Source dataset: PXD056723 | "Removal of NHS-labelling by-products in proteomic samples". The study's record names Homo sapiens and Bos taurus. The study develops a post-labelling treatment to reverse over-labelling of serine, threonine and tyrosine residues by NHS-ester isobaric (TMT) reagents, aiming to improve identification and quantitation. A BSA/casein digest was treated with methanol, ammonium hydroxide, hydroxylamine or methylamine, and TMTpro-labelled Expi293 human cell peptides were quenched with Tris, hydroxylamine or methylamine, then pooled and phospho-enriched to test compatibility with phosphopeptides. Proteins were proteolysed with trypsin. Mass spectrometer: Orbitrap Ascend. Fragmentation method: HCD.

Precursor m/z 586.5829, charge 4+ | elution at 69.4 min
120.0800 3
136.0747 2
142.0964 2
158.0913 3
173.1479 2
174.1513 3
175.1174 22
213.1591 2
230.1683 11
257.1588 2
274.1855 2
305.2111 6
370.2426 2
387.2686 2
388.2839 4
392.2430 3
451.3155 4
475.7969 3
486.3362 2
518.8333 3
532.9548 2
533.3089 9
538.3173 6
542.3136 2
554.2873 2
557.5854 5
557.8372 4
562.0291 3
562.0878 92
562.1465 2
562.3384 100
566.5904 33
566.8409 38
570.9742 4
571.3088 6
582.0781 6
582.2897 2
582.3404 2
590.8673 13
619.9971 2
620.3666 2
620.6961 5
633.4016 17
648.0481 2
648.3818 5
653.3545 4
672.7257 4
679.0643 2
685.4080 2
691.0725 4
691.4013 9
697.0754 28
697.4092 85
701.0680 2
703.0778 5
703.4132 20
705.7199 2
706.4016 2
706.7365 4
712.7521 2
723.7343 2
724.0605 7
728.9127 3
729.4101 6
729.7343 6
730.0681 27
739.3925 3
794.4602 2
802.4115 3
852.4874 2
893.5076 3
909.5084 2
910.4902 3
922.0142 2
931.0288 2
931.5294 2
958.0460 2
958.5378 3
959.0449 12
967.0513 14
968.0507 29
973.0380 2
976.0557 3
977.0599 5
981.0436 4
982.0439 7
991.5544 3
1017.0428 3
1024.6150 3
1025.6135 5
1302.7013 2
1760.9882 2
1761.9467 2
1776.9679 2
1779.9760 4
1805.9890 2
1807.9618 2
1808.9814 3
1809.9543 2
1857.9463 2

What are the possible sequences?
[TMTpro]-SK[TMTpro]GS[Phospho]DK[TMTpro]DFVIVR
Estimated probability: 90%
Alternative assignments: [TMTpro]-S[Phospho]K[TMTpro]GSDK[TMTpro]DFVIVR [5%]
Same sequence; the site is what is uncertain.

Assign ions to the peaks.
175.1174: y1; 274.1855: y2; 387.2686: y3; 486.3362: y4; 633.4016: y5; 590.8673: y7++; 648.3818: y8++; 392.2430: b1; 570.9742: b7+++; 619.9971: b8+++; 723.7343: b11+++; 158.0913: y1-NH3; 257.1588: y2-NH3; 370.2426: y3-NH3; 475.7969: b4-H3PO4++; 533.3089: b5-H3PO4++; 562.0878: prec-H3PO4++++; 582.0781: prec-H2O++++; 120.0800: Imm-F; 305.2111: intact tag; 562.3384: prec-H3PO4++++ isotope; 571.3088: b7+++ isotope